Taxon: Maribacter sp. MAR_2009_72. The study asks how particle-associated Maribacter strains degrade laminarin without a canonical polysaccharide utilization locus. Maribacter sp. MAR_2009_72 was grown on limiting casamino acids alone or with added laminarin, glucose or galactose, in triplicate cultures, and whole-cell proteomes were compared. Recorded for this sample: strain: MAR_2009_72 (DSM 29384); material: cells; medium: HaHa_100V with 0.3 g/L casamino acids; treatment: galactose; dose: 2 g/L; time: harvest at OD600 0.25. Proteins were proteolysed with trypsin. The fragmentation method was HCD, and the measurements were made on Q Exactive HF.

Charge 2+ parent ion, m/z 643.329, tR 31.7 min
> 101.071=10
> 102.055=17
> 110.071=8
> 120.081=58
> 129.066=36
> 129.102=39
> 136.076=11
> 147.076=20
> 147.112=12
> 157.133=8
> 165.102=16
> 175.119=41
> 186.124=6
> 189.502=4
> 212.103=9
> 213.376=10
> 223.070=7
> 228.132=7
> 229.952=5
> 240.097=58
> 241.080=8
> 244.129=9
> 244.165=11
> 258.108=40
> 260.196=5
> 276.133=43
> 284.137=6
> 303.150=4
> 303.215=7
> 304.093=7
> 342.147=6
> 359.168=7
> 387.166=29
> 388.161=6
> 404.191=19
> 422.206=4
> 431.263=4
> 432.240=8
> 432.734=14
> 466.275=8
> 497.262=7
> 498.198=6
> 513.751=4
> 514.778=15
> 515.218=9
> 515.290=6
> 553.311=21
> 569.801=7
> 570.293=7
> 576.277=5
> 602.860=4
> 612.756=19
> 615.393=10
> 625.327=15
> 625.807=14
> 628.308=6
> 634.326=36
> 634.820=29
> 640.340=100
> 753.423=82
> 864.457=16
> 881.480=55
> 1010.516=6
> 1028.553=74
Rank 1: EQFQLSSYKR
Chance of being right: 99%
Theoretical neutral mass: 1284.6463 Da | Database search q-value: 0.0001 | Neutral mass: 1284.643 Da | Order taken from the database: E1-Q2
Peaks accounted for: 640.340 (y5), 753.423 (y6), 1028.553 (y8), 120.081 (F immonium), 240.097 (b2-H2O), 881.480 (y7), 276.133 (int(QF)), 175.119 (y1), 258.108 (b2), 634.326 (precursor-H2O++), 634.820 (precursor-NH3++), 387.166 (b3-H2O), 553.311 (y4), 404.191 (int(QFQ)), 102.055 (a1), 864.457 (y7-NH3), 514.778 (y8++), 432.734 (y7-NH3++), 136.076 (Y immonium), 101.071 (Q immonium), 515.218 (b4-H2O), 241.080 (b2-NH3), 466.275 (y3), 432.240 (y7-H2O++), 570.293 (y9-NH3++), 569.801 (y9-H2O++), 303.215 (y2), 628.308 (b5-H2O)